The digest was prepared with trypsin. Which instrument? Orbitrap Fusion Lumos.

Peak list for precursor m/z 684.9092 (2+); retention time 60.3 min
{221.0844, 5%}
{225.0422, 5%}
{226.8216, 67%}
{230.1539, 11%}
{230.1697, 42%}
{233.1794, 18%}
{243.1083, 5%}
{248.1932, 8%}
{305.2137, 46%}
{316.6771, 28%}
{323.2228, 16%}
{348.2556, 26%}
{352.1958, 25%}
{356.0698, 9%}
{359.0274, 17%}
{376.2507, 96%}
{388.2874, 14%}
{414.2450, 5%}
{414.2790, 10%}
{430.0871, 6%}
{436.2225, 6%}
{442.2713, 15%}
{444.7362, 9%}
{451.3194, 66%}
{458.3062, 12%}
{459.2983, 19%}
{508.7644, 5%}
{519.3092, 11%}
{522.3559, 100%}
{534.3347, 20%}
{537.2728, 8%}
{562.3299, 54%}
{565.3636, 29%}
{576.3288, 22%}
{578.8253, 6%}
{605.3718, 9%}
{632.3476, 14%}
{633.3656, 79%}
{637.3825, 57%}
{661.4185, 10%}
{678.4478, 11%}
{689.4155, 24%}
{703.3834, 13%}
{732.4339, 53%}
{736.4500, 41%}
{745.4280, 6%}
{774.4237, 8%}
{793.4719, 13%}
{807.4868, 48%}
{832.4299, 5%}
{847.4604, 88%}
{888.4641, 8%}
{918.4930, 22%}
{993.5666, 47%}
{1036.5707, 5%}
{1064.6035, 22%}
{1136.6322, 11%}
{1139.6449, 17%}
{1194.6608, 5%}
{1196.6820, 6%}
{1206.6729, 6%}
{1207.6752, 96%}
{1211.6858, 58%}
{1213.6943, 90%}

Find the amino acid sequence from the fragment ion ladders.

Neutral mass 1367.804 Da (precursor m/z 684.9092, 2+).

y ladder from the C-terminus, baseline water + proton = 19.018:
y1 451.3194: +432.3016 = K(+304.21)
y2 522.3559: +71.0365 = A
y3 637.3825: +115.0266 = D
y4 736.4500: +99.0675 = V
y5 807.4868: +71.0368 = A
y6 993.5666: +186.0798 = W
From the last y ion up to MH+: 375.24 = A with the terminal +304.21

b ladder, read from the N-terminal end, beginning with a proton (1.007):
b1 376.2507: +375.2434 = A with the terminal +304.21
b2 562.3299: +186.0792 = W
b3 633.3656: +71.0357 = A
b4 732.4339: +99.0683 = V
b5 847.4604: +115.0265 = D
b6 918.4930: +71.0326 = A
From the last b ion up to MH+ less water: 432.31 = K(+304.21)

The matched peptide reads [TMTpro]-AWAVDAK[TMTpro] and has a calculated mass of 1367.806 Da.

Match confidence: confident
Peak identities: 522.3559 = y2 | 376.2507 = b1 | 847.4604 = b5 | 633.3656 = b3 | 451.3194 = y1 | 637.3825 = y3 | 562.3299 = b2 | 732.4339 = b4 | 807.4868 = y5 | 993.5666 = y6 | 305.2137 = cleaved tag | 736.4500 = y4 | 348.2556 = a1 | 918.4930 = b6 | 534.3347 = a2 | 605.3718 = a3